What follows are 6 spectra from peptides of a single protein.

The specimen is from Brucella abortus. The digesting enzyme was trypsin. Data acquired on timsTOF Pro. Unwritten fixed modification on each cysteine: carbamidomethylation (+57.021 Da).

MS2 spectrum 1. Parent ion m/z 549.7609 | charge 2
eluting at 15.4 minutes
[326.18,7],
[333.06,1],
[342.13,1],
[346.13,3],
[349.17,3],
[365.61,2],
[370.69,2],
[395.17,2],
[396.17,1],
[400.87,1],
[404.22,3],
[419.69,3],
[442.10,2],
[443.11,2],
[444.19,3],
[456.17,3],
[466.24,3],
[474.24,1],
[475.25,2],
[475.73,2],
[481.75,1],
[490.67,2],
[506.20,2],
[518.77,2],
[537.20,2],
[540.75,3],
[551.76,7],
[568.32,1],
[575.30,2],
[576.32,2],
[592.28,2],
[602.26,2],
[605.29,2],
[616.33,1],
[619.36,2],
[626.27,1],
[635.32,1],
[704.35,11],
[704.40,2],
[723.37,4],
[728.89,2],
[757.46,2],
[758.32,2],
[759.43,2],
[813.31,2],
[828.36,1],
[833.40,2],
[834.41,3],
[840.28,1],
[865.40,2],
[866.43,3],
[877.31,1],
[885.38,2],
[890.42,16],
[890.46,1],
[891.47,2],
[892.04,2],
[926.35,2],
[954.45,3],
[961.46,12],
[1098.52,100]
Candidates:
1. HAGEVMMAPR (0.99)
Marked peaks: {"y3-NH3+": 326.18, "b4+": 395.17, "parent-H2O++": 540.75, "y5+": 605.29, "y6+": 704.35, "y7+": 833.40, "y8+": 890.42, "y9+": 961.46, "parent+": 1098.52}

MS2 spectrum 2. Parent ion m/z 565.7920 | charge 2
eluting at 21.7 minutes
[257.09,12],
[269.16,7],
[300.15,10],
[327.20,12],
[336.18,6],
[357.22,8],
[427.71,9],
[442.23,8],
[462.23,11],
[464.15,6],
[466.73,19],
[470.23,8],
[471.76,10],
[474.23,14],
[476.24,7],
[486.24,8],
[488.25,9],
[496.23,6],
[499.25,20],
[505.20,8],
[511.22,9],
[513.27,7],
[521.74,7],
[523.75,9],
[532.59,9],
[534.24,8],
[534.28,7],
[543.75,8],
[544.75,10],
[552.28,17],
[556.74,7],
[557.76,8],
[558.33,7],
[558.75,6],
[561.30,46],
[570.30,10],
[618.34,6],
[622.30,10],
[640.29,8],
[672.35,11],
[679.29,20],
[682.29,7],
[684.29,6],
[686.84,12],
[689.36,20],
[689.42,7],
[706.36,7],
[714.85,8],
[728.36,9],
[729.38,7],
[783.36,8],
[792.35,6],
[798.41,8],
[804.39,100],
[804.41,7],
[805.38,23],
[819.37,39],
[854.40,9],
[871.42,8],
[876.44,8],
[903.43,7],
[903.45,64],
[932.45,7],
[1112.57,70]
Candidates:
1. GGIVDQVDATR (0.99)
Marked peaks: {"b4+": 327.20, "y6-H2O++": 336.18, "b5+": 442.23, "y4+": 462.23, "b6-H2O+": 552.28, "y5+": 561.30, "y6+": 689.36, "y7+": 804.39, "y8+": 903.45}

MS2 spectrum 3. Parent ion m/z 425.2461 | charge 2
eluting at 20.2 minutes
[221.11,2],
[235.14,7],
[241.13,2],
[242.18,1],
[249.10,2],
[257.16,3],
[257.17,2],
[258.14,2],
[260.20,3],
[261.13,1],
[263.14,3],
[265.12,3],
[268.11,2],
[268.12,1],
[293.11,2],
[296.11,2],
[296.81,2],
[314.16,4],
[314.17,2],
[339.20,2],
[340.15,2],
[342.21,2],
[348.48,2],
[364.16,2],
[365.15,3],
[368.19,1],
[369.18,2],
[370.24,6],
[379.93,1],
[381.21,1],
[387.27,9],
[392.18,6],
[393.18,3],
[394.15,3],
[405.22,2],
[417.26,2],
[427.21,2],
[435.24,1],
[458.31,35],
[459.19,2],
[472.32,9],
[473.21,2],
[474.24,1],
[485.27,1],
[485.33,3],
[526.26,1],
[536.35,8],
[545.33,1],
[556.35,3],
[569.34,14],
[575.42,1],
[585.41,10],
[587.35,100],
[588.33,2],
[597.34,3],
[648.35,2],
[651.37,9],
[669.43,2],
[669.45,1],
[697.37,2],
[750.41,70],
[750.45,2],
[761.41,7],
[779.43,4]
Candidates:
1. VYEAIVR (0.99)
Marked peaks: {"a2+": 235.14, "y2-NH3+": 257.16, "b2+": 263.14, "y3-NH3+": 370.24, "y3+": 387.27, "b3+": 392.18, "y4+": 458.31, "y5-H2O+": 569.34, "y5+": 587.35, "y6+": 750.41}

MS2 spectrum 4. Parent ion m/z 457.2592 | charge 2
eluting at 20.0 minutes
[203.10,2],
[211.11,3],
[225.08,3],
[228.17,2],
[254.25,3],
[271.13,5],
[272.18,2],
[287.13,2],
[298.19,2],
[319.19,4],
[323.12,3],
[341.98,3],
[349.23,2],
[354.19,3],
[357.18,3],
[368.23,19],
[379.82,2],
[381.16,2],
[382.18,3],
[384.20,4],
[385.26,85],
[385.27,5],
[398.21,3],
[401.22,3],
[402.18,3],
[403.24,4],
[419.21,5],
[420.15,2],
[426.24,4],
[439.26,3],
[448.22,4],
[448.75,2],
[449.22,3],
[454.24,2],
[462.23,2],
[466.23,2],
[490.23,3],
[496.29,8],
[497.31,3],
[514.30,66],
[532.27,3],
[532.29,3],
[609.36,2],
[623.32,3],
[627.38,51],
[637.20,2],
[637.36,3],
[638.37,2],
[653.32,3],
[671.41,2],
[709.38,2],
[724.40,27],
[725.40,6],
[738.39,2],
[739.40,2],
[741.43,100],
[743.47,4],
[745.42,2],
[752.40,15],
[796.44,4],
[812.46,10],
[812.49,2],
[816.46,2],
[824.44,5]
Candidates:
1. TANIEPLR (0.99)
Marked peaks: {"b3+": 287.13, "int NIE": 357.18, "y3-NH3+": 368.23, "y3+": 385.26, "parent-NH3++": 448.75, "y4-H2O+": 496.29, "y4+": 514.30, "y5+": 627.38, "y6-NH3+": 724.40, "b7+": 739.40, "y6+": 741.43, "y7+": 812.46}

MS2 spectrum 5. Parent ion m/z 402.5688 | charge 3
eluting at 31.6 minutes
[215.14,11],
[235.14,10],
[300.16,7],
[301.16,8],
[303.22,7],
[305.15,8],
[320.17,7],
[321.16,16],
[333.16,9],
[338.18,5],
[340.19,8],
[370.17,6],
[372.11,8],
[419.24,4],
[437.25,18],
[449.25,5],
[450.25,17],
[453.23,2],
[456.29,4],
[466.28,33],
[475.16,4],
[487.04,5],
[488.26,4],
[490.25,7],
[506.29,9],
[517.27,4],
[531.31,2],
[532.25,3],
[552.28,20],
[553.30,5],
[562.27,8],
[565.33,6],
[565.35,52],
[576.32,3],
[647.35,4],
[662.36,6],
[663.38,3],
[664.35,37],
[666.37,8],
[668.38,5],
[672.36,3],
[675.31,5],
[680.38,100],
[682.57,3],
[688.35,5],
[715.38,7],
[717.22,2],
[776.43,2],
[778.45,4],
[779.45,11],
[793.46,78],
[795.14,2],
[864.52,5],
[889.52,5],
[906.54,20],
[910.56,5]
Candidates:
1. IGELLDVYRK (0.99)
Marked peaks: {"b3+": 300.16, "y2+": 303.22, "int YR": 320.17, "int VYR": 419.24, "y3-NH3+": 449.25, "y3+": 466.28, "y4+": 565.35, "y5-H2O+": 662.36, "y5+": 680.38, "y6-NH3+": 776.43, "y6+": 793.46, "y7-NH3+": 889.52, "y7+": 906.54}

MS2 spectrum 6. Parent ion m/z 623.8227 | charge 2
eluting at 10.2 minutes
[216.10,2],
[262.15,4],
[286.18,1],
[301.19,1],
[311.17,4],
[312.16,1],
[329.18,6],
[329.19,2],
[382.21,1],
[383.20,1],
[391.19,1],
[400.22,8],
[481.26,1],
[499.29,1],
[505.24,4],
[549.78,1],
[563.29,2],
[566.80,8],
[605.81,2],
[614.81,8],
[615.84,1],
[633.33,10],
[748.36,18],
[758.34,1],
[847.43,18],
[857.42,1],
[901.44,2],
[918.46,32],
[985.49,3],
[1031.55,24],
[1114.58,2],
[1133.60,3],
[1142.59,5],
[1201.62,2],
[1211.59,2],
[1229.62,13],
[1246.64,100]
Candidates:
1. NTLAVDKNESR (0.99)
Marked peaks: {"b2+": 216.10, "y2+": 262.15, "int TLA": 286.18, "a3+": 301.19, "b3-H2O+": 311.17, "b3-NH3+": 312.16, "b3+": 329.18, "b4-H2O+": 382.21, "b4-NH3+": 383.20, "y3+": 391.19, "b4+": 400.22, "b5+": 499.29, "y4+": 505.24, "y10++": 566.80, "parent-H2O++": 614.81, "y5+": 633.33, "y6+": 748.36, "y7+": 847.43, "y8-NH3+": 901.44, "y8+": 918.46, "b9+": 985.49, "y9+": 1031.55, "y10-H2O+": 1114.58, "parent+": 1246.64}

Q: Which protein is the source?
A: DNA-directed RNA polymerase subunit beta (rpoB, Q57CP8).

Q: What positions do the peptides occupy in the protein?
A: NTLAVDKNESR (359-369), HAGEVMMAPR (648-657), GGIVDQVDATR (731-741), IGELLDVYRK (1150-1159), TANIEPLR (1160-1167), VYEAIVR (1326-1332).

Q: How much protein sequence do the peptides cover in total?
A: Coverage: 57 of 1377 residues, 4%.